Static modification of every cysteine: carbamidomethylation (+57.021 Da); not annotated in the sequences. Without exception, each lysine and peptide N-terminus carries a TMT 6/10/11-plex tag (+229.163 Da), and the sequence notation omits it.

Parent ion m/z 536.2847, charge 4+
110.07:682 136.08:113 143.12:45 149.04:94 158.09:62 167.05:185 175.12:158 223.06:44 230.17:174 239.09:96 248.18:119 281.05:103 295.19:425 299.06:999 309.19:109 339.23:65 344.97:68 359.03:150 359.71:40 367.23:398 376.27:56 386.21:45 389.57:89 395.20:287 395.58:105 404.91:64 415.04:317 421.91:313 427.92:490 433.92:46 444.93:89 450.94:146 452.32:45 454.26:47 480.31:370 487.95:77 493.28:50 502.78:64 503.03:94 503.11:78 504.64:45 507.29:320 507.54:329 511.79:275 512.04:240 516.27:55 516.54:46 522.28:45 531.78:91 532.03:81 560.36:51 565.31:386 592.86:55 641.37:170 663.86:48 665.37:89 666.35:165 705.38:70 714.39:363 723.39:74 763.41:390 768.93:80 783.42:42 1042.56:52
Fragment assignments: 175.12 y1 +R, 395.20 y3 +GY, 565.31 y5 +GL, 666.35 y6 +T, 763.41 y7 +P, 367.23 b1 +H, 480.31 b2 +L, 309.19 b3++ +H, 359.71 b4++ +T, 404.91 b8+++, 158.09 y1-NH3, 1042.56 y10-H3PO4, 663.86 y12-H3PO4++, 714.39 y13-H3PO4++, 493.28 b6-NH3++, 641.37 b9-H3PO4++, 768.93 b12-H3PO4++, 339.23 a1, 452.32 a2, 511.79 prec-H3PO4++++, 531.78 prec-H2O++++, 532.03 prec-NH3++++, 386.21 internal TQR, 110.07 imm H, 136.08 imm Y, 230.17 intact tag, 512.04 prec-H3PO4++++ iso1
Ranking:
#1 HLHTQRPLS[Phospho]PTGLGYR (secure)
Error: -0.1 ppm | Intensity explained: 47% | Cleavages seen: 10 of 15 | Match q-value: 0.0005 | Protein match: RNA-binding protein 15 (rbm15, F1RCY7) | Protein's organism: Danio rerio | Residues the ladder does not order: Q5-L8, G12-L13, G14-Y15

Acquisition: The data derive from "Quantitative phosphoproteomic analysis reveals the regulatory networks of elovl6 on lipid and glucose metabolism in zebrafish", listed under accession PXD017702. Sample species: Danio rerio. Recorded for this sample: material: liver; extract: IMAC phosphopeptide enrichment; tmt mix: wild type and elovl6 knockout livers. Proteolytic enzyme: trypsin. Peptides were fragmented with HCD and the spectra were recorded on Q Exactive Plus.